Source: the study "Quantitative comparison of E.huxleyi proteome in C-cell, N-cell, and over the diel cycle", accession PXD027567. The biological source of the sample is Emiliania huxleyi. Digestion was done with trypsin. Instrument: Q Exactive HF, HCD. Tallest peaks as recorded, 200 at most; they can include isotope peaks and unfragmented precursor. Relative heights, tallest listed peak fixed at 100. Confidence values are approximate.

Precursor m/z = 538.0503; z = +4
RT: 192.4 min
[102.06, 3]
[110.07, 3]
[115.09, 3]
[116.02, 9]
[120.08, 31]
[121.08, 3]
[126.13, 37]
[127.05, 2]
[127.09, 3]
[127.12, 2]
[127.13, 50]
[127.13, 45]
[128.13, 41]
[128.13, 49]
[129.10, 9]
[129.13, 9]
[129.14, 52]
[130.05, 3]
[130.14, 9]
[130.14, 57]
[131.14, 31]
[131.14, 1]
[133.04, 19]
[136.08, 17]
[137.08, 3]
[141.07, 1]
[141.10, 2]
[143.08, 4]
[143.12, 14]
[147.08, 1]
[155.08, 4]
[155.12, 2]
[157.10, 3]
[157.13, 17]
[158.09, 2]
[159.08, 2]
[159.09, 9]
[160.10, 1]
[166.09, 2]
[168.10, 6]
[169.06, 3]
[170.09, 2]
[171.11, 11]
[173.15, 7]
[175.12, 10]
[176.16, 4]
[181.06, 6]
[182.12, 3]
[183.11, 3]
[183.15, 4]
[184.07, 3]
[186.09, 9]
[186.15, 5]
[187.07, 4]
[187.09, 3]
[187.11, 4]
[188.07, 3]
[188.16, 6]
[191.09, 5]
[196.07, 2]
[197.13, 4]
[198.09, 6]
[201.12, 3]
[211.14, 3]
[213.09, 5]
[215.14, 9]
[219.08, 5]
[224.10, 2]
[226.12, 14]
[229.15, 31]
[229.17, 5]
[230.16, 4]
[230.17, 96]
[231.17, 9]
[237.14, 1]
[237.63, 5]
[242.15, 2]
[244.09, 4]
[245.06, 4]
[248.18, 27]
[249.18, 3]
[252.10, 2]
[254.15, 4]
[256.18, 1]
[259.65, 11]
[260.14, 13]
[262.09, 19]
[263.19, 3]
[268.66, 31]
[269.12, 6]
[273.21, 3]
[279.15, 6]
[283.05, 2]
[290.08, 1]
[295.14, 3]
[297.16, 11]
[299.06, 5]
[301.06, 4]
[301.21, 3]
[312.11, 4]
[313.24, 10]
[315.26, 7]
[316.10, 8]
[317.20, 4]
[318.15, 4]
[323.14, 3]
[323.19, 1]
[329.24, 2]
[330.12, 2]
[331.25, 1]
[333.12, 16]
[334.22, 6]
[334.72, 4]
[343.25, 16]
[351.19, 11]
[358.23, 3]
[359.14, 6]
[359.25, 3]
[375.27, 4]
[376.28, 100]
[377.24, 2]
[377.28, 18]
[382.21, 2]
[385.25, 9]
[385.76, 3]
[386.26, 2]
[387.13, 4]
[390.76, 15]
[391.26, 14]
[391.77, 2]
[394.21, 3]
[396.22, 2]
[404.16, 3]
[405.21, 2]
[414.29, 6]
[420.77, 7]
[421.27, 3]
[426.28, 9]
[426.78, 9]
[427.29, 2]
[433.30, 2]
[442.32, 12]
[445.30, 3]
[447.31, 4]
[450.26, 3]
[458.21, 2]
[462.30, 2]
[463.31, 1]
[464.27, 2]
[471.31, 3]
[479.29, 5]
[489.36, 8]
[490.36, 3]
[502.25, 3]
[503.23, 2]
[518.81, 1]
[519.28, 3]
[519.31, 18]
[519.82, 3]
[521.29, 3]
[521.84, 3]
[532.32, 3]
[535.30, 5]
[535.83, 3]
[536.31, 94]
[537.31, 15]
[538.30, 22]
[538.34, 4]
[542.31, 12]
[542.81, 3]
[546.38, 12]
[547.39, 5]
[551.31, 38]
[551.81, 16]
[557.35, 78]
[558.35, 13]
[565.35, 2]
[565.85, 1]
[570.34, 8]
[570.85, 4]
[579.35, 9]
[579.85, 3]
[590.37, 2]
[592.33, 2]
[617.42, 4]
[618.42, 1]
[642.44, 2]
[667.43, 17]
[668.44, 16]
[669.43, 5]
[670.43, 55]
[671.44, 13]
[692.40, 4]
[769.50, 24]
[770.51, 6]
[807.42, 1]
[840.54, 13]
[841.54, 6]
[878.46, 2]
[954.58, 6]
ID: (tmt)-LVDLVANM(ox)AVADGVC(cam)K(tmt) 99%
Formula: C87[13C]8H163N21[15N]2O28S2; Precursor error: +1.5 ppm; Explained intensity: 54%; Bond coverage: 12 of 15; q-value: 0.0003; Species: Emiliania huxleyi; Measured neutral mass: 2148.172 Da; Residues the ladder does not order: M8-V10, G13-V14
Peaks accounted for: 376.28 y1, 230.17 whole tag, 536.31 y2, 557.35 b3, 130.14 reporter, 670.43 b4, 129.14 reporter, 127.13 reporter, 128.13 reporter, 127.13 reporter, 128.13 reporter, 126.13 reporter, 131.14 reporter, 268.66 y2^2, 769.50 b5, 133.04 imm. C(cam), 377.28 y1 iso1, 343.25 b1, 333.12 ANM(ox) internal, 537.31 y2 iso1, 260.14 y2-NH3^2, 558.35 b3 iso1, 671.44 b4 iso1, 840.54 b6, 442.32 b2, 130.14 reporter, 129.13 reporter, 231.17 whole tag iso1, 315.26 a1, 841.54 b6 iso1, 770.51 b5 iso1, 954.58 b7, 318.15 M(ox)AV internal, 244.09 ADG internal, 692.40 y4, 519.28 y2-NH3, 404.16 ANM(ox)A internal, 359.25 y1-NH3, 642.44 a4, 242.15 AVA internal, 127.12 reporter, 878.46 y6, 807.42 y5, 131.14 reporter